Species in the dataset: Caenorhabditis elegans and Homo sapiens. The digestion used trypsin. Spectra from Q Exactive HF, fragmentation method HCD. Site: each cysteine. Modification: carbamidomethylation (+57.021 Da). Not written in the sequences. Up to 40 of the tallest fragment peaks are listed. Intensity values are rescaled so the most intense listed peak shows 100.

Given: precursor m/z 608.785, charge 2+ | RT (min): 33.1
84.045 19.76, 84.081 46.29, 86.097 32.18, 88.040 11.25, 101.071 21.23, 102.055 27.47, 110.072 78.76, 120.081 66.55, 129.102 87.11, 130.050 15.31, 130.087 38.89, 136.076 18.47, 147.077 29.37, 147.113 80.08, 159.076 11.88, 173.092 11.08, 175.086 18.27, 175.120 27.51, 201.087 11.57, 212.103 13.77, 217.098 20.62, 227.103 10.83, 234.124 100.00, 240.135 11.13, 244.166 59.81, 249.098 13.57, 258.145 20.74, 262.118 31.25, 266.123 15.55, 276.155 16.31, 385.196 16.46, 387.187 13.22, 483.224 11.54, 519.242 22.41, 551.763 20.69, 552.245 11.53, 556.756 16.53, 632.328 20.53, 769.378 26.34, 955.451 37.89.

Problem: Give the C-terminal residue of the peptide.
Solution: Lysine (K)

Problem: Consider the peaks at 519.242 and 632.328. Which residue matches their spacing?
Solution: Difference 113.086, in line with leucine or isoleucine (L/I) (residue mass 113.084).

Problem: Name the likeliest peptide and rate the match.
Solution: NFGEHLDQEK
Probability correct: 0.99
Competing matches: none close

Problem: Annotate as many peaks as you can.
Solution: 234.124 a2, 129.102 y1-H2O, 147.113 y1, 110.072 imm. H, 120.081 imm. F, 84.081 imm. K-NH3, 130.087 y1-NH3, 955.451 y8, 86.097 imm. L/I, 262.118 b2, 102.055 imm. E, 769.378 y6, 519.242 y4, 101.071 imm. Q, 258.145 y2-H2O, 551.763 y9(2+), 632.328 y5, 84.045 imm. E-H2O, 385.196 y6(2+), 276.155 y2, 387.187 y3-NH3, 88.040 imm. D

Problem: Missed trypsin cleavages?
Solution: No missed cleavages.

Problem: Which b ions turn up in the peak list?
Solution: b2.